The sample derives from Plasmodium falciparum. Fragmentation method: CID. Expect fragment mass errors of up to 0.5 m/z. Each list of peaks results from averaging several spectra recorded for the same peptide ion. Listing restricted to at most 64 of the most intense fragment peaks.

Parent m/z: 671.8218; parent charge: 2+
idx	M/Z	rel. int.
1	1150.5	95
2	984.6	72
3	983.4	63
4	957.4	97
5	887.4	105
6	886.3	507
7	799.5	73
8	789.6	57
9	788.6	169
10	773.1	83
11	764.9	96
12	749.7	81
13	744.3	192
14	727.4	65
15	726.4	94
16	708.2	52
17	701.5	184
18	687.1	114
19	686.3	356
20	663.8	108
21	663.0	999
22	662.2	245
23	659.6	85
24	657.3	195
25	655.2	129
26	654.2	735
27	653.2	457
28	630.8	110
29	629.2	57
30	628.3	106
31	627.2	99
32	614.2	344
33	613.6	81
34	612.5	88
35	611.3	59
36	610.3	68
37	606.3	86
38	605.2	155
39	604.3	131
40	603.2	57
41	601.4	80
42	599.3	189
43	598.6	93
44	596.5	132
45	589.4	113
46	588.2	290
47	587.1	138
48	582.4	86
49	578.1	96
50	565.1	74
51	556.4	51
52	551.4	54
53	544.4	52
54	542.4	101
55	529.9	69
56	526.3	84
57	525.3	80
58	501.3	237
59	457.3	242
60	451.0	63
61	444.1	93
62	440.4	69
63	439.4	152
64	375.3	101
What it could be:
1. GINTASISGS[Phospho]ISR, 80%
2. GINTASISGSIS[Phospho]R, 15%
Fragment assignments (first sequence):
y3: 375.3
b5: 457.3
y5-H3PO4: 501.3
b6-H2O: 526.3
y10^2+: 529.9
y4: 542.4
b6: 544.4
y6-H3PO4: 588.2
y6-H3PO4 13C: 589.4
y5: 599.3
b7: 657.3
parent-H2O^2+: 663.0
y6: 686.3
y6 13C: 687.1
b8-H2O: 726.4
b8: 744.3
y7: 799.5
y8: 886.3
y8 13C: 887.4
y9: 957.4
b11-H3PO4: 983.4
b12-H2O: 1150.5